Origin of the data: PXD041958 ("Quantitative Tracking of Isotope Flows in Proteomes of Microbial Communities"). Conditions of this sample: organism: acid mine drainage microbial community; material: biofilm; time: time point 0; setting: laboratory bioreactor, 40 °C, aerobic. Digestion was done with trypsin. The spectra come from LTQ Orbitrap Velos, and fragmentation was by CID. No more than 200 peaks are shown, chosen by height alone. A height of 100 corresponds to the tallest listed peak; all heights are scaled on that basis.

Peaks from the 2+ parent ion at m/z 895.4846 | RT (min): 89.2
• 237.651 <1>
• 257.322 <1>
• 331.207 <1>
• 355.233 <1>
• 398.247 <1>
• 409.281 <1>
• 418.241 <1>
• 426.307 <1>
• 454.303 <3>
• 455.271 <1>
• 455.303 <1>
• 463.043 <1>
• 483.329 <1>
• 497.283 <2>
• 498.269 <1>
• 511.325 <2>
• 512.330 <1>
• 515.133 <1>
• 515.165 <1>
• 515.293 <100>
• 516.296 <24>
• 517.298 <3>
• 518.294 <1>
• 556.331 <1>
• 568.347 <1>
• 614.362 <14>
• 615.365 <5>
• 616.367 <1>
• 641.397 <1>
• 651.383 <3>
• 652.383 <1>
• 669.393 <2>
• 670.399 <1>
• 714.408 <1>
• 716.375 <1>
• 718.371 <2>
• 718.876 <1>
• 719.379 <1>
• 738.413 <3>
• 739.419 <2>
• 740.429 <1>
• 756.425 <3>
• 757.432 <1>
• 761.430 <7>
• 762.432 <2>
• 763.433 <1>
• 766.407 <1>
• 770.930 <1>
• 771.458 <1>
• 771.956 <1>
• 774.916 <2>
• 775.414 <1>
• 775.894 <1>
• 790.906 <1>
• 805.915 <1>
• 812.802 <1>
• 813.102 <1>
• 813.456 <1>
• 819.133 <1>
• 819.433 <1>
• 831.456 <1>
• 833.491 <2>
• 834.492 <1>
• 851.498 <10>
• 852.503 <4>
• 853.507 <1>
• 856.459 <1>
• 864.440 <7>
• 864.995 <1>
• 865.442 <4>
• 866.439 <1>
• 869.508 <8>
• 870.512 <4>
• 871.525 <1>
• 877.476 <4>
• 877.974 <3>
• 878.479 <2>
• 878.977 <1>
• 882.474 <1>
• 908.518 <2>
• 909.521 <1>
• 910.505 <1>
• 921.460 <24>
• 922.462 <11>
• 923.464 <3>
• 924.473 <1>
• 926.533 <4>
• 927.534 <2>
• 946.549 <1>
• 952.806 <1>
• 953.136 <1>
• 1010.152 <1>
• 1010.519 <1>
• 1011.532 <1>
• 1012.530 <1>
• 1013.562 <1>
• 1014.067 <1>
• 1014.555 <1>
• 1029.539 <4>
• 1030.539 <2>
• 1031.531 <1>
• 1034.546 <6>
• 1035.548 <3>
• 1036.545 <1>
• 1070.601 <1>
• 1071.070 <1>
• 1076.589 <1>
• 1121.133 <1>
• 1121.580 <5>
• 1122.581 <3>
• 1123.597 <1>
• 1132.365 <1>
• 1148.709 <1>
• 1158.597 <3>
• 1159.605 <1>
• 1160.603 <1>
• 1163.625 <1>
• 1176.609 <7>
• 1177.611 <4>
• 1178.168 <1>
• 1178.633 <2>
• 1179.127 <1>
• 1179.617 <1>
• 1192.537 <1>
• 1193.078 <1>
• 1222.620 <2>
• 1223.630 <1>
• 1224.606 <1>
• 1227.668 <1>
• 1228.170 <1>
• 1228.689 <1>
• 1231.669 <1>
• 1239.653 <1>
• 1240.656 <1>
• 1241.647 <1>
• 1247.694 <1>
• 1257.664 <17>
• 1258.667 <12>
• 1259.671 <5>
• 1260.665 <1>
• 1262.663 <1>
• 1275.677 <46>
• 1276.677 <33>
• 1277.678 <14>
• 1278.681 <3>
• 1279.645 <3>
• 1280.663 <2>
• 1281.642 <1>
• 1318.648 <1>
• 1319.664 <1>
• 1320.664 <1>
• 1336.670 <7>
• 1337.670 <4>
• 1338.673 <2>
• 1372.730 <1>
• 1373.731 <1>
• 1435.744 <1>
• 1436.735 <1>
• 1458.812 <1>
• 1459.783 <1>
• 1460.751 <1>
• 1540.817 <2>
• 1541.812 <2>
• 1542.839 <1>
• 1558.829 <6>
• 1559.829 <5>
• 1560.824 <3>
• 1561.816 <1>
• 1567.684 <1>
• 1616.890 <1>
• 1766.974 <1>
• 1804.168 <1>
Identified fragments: y3 at 331.207; y4 at 418.241; y5 at 515.293; y6 at 614.362; y7 at 761.430; y8 at 864.440; y9 at 921.460; y10 at 1034.546; y11 at 1121.580; y12 at 1222.620; y13 at 1279.645; y14 at 1336.670; y15 at 1435.744; y15++ at 718.371; y16++ at 774.916; y17++ at 831.456; b4 at 355.233; b5 at 454.303; b6 at 511.325; b7 at 568.347; b8 at 669.393; b9 at 756.425; b10 at 869.508; b11 at 926.533; b12 at 1029.539; b13 at 1176.609; b14 at 1275.677; b15 at 1372.730; b17 at 1558.829; y5-H2O at 497.283; y5-NH3 at 498.269; y14-H2O at 1318.648; y16-NH3++ at 766.407; b8-H2O at 651.383; b9-H2O at 738.413; b10-H2O at 851.498; b11-H2O at 908.518; b12-H2O at 1011.532; b13-H2O at 1158.597; b14-H2O at 1257.664; b17-H2O at 1540.817; a5 at 426.307; a6 at 483.329; a8 at 641.397; b5 M+1 at 455.303; b6 M+1 at 512.330; y5 M+1 at 516.296; y5 M+2 at 517.298; y6 M+1 at 615.365; y6 M+2 at 616.367; b8-H2O M+1 at 652.383; b8 M+1 at 670.399; y15++ M+1 at 718.876; y15++ M+2 at 719.379; b9-H2O M+1 at 739.419; b9 M+1 at 757.432; y7 M+1 at 762.432; y7 M+2 at 763.433; y16++ M+1 at 775.414; b10-H2O M+1 at 852.503; b10-H2O M+2 at 853.507; y8 M+1 at 865.442; y8 M+2 at 866.439; b10 M+1 at 870.512; b11-H2O M+1 at 909.521; y9 M+1 at 922.462; y9 M+2 at 923.464; y9 M+3 at 924.473; b11 M+1 at 927.534; b12-H2O M+1 at 1012.530; b12 M+1 at 1030.539; y10 M+1 at 1035.548; y10 M+2 at 1036.545; y11 M+1 at 1122.581; b13-H2O M+1 at 1159.605; b13-H2O M+2 at 1160.603; b13 M+1 at 1177.611; y12 M+1 at 1223.630; b14-H2O M+1 at 1258.667; b14-H2O M+2 at 1259.671; b14-H2O M+3 at 1260.665; b14 M+1 at 1276.677; b14 M+2 at 1277.678; b14 M+3 at 1278.681; y14 M+1 at 1337.670; y14 M+2 at 1338.673; b15 M+1 at 1373.731; y15 M+1 at 1436.735; b17-H2O M+1 at 1541.812; b17 M+1 at 1559.829; b17 M+2 at 1560.824; b17 M+3 at 1561.816
Leading candidate: GAIIVGGTSLGCFVPSVGR (firm, 99%)
Molecular formula: C79H132N22O23S
Calculated monoisotopic mass: 1788.9556 Da
Mass error: -0.6 ppm
Intensity explained: 90%
Bond coverage: 16 of 18
Observed mass: 1788.955 Da